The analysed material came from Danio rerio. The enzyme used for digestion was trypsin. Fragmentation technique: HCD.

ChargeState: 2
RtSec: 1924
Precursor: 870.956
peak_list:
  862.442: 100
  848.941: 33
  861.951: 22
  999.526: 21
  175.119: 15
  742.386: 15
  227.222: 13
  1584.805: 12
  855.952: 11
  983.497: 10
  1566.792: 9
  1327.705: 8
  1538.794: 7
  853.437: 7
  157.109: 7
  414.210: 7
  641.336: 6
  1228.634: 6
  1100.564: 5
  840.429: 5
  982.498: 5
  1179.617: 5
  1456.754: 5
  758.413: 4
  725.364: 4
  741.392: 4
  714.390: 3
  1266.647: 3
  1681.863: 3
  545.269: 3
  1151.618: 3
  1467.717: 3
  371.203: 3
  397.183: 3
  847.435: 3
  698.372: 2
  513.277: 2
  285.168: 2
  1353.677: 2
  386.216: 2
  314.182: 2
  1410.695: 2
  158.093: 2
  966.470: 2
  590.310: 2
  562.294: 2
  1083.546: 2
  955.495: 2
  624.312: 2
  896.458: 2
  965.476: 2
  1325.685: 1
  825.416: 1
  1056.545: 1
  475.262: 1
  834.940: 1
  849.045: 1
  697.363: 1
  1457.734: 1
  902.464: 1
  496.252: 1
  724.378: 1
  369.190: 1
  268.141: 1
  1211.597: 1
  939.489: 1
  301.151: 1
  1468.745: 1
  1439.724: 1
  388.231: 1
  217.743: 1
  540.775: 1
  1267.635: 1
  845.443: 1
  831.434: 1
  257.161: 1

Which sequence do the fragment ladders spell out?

Neutral mass 1739.897 Da (precursor m/z 870.956, 2+).

y-ion series, C-terminus onward, starting at 19.018 (water plus a proton):
y1 175.119: +156.101 = R
y(n) 388.231: +213.112 = a mass that would fit G + R, or N + V
y(n) 475.262: +87.031 = S
y(n) 562.294: +87.032 = S
y(n) 758.413: +196.119 = a mass that would fit P + V
y(n) 845.443: +87.030 = S
y(n) 902.464: +57.021 = G
y(n) 999.526: +97.062 = P
y(n) 1100.564: +101.038 = T
y(n) 1228.634: +128.070 = Q
y(n) 1327.705: +99.071 = V
y(n) 1456.754: +129.049 = E
y(n) 1584.805: +128.051 = Q
Spacing between the final y ion and MH+: 156.10 = R

The b ladder begins at 1.007 (a proton) and is read from the N-terminus:
b2 285.168: +284.161 = a mass that would fit Q + R
b3 414.210: +129.042 = E
b4 513.277: +99.067 = V
b5 641.336: +128.059 = Q
b6 742.386: +101.050 = T
b8 896.458: +154.072 = a mass that would fit G + P
b9 983.497: +87.039 = S
b11 1179.617: +196.120 = a mass that would fit P + V
b12 1266.647: +87.030 = S
b13 1353.677: +87.030 = S
b14 1410.695: +57.018 = G
b15 1467.717: +57.022 = G
b16 1566.792: +99.075 = V
Taking water and the last b ion from MH+ leaves 156.10 = R

Reading, N- to C-terminus: RQEVQTPGS(196.120 Da)SSGGVR (unresolved stretches are given as masses).

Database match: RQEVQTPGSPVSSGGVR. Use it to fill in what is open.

Gap 196.120 -> PV (196.121)
Its calculated mass is 1739.891 Da, and the precursor gives 1739.897.

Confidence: 99%
Explained peaks: {"862.442": "parent-NH3++", "861.951": "parent-H2O++", "999.526": "y11+", "175.119": "y1+", "742.386": "b6+", "1584.805": "y16+", "983.497": "b9+", "1566.792": "b16+", "1327.705": "y14+", "1538.794": "a16+", "157.109": "y1-H2O+", "414.210": "b3+", "641.336": "b5+", "1228.634": "y13+", "1100.564": "y12+", "982.498": "y11-NH3+", "1179.617": "b11+", "1456.754": "y15+", "758.413": "y8+", "725.364": "b6-NH3+", "741.392": "y8-NH3+", "714.390": "a6+", "1266.647": "b12+", "545.269": "y6-NH3+", "1151.618": "a11+", "1467.717": "b15+", "371.203": "y4-NH3+", "397.183": "b3-NH3+", "513.277": "b4+", "285.168": "b2+", "1353.677": "b13+", "386.216": "a3+", "314.182": "y3-NH3+", "1410.695": "b14+", "158.093": "y1-NH3+", "966.470": "b9-NH3+", "590.310": "b11++", "562.294": "y6+", "1083.546": "y12-NH3+", "955.495": "a9+", "624.312": "b5-NH3+", "896.458": "b8+", "965.476": "b9-H2O+", "1325.685": "a13+", "475.262": "y5+", "902.464": "y10+", "496.252": "b4-NH3+", "724.378": "b6-H2O+", "268.141": "b2-NH3+", "1211.597": "y13-NH3+", "301.151": "SGGV internal", "1439.724": "y15-NH3+", "388.231": "y4+", "540.775": "b10++", "845.443": "y9+", "257.161": "y2-NH3+"}